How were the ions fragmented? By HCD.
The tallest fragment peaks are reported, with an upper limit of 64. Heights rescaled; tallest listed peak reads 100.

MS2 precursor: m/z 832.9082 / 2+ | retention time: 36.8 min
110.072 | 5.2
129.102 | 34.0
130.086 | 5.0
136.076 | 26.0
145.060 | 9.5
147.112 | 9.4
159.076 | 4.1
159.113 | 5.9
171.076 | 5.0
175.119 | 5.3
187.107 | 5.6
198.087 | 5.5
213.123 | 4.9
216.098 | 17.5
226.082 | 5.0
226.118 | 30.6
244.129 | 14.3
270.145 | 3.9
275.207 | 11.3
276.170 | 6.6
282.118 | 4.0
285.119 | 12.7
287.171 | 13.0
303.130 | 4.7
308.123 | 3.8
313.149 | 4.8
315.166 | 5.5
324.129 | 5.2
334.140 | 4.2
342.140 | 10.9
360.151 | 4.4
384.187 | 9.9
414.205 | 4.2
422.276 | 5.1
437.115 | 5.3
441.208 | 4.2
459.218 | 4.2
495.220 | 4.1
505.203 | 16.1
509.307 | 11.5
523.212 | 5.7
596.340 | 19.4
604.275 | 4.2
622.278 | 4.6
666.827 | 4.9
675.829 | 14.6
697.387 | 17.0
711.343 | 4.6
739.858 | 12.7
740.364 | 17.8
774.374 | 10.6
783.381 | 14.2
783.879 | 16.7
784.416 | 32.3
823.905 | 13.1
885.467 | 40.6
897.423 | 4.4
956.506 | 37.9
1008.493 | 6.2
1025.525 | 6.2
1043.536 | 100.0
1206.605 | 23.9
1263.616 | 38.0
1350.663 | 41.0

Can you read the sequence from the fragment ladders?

A neutral mass of 1663.802 Da follows from the precursor at m/z 832.9082 with charge 2+.

We read the y series from the C-terminus, starting from water plus a proton (19.018):
y1 147.112: +128.094 = K
y2 275.207: +128.095 = K
y3 422.276: +147.069 = F
y4 509.307: +87.031 = S
y5 596.340: +87.033 = S
y6 697.387: +101.047 = T
y7 784.416: +87.029 = S
y8 885.467: +101.051 = T
y9 956.506: +71.039 = A
y10 1043.536: +87.030 = S
y11 1206.605: +163.069 = Y
y12 1263.616: +57.011 = G
y13 1350.663: +87.047 = S
Last y ion to MH+: 314.15 = a mass that would fit Q + W

b series from the N-terminal end, starting value H+ (1.007):
b2 187.107: +186.100 = a mass that would fit S + V
b3 244.129: +57.022 = G
b4 315.166: +71.037 = A
b6 459.218: +144.052 = a mass that would fit G + S
b7 622.278: +163.060 = Y

Together the steps give <gap 186.100>GASGYSATSTSSFKK, with each open stretch written as its mass.

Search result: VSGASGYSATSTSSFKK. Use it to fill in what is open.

VS weighs 186.100, for the gap of 186.100.
Total: 1663.805 Da calculated, 1663.802 Da from the precursor.

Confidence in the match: secure
Annotation: y10 (1043.536), y13 (1350.663), y8 (885.467), y12 (1263.616), y9 (956.506), y1-H2O (129.102), y7 (784.416), b3-H2O (226.118), Imm-Y (136.076), y11 (1206.605), y5 (596.340), y15²⁺ iso1 (740.364), internal SGA (216.098), y6 (697.387), y16²⁺ iso1 (783.879), y13²⁺ (675.829), b3 (244.129), y16²⁺ (783.381), parent-H2O²⁺ (823.905), a4 (287.171), y15²⁺ (739.858), y4 (509.307), y2 (275.207), y16-H2O²⁺ (774.374), b5-H2O (384.187), internal SG (145.060), y1 (147.112), internal FK (276.170), y10-H2O (1025.525), a2 (159.113), b2 (187.107), b4 (315.166), internal SGA-H2O (198.087), y3 (422.276), y1-NH3 (130.086), y13-H2O²⁺ (666.827), internal SGAS (303.130), b7 (622.278), y14²⁺ (711.343), b6 (459.218), b6-H2O (441.208), b7-H2O (604.275), internal AS (159.076), internal SGY (308.123)